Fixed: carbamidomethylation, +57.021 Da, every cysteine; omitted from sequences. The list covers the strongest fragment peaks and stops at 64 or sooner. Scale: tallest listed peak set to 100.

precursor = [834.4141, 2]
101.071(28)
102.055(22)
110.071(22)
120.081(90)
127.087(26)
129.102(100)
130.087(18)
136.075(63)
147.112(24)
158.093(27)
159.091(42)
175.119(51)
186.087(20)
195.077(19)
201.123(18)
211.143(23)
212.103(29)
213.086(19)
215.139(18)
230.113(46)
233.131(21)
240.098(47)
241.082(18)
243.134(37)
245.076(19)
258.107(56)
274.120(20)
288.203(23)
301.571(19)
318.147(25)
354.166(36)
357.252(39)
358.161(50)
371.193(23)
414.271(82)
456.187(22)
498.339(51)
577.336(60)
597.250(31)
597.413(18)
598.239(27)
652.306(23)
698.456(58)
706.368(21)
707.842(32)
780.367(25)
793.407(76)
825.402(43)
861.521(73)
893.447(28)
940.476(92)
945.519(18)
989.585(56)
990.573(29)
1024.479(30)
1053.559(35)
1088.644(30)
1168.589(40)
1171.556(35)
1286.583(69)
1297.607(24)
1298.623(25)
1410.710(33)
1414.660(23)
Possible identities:
1. QELEDLFSEYGPLK, probability 99%
Modifications: none; Precursor error: +2.8 ppm; Bonds covered: 11 of 13; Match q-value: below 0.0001; Measured neutral mass: 1666.814 Da; Residues whose order the peaks leave open: Q1-E2, P12-L13
Peak assignments: 147.112 y1, 357.252 y3, 414.271 y4, 577.336 y5, 706.368 y6, 793.407 y7, 940.476 y8, 1053.559 y9, 1168.589 y10, 1410.710 y12, 258.107 b2, 371.193 b3, 129.102 y1-H2O, 130.087 y1-NH3, 240.098 b2-H2O, 241.082 b2-NH3, 354.166 b3-NH3, 597.250 b5-H2O, 598.239 b5-NH3, 101.071 a1, 230.113 a2, 825.402 p-H2O^2, 211.143 internal PL, 215.139 internal EL-CO, 243.134 internal EL, 245.076 internal ED, 358.161 internal LED, 102.055 E immonium, 120.081 F immonium, 136.075 Y immonium

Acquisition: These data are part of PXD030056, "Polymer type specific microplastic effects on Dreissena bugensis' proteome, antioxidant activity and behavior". Origin (species): Dreissena rostriformis bugensis. Sample conditions: material: digestive gland. Enzyme used for proteolysis: trypsin. Source instrument: Q Exactive HF-X.